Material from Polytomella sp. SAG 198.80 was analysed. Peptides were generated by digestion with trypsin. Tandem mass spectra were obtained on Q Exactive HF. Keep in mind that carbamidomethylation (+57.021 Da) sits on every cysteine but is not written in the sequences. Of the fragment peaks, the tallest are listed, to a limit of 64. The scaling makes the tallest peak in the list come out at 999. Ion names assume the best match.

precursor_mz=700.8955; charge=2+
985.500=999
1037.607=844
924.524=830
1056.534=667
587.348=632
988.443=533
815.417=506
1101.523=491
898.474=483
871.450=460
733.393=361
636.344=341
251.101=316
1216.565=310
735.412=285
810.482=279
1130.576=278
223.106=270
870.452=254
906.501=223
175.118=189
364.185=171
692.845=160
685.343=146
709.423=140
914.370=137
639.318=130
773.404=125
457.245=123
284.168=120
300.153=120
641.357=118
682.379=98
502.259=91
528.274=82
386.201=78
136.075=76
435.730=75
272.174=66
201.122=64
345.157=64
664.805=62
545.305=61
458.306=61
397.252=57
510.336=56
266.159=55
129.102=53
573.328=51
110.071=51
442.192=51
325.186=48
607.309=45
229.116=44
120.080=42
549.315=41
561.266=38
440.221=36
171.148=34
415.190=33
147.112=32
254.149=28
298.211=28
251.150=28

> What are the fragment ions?
mz,ion
147.112,y1 +K
284.168,y2 +H
397.252,y3 +L
510.336,y4 +L
709.423,y6 +AQ
810.482,y7 +T
924.524,y8 +N
1037.607,y9 +I
251.101,b2 +SY
364.185,b3 +I
129.102,y1-H2O
266.159,y2-H2O
906.501,y8-H2O
223.106,a2
415.190,internal-NTAQ
110.071,immonium H
136.075,immonium Y

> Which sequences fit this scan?
SYIINTAQLLHK
P(correct): 99%
Alternatives: none found

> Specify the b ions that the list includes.
b2 and b3.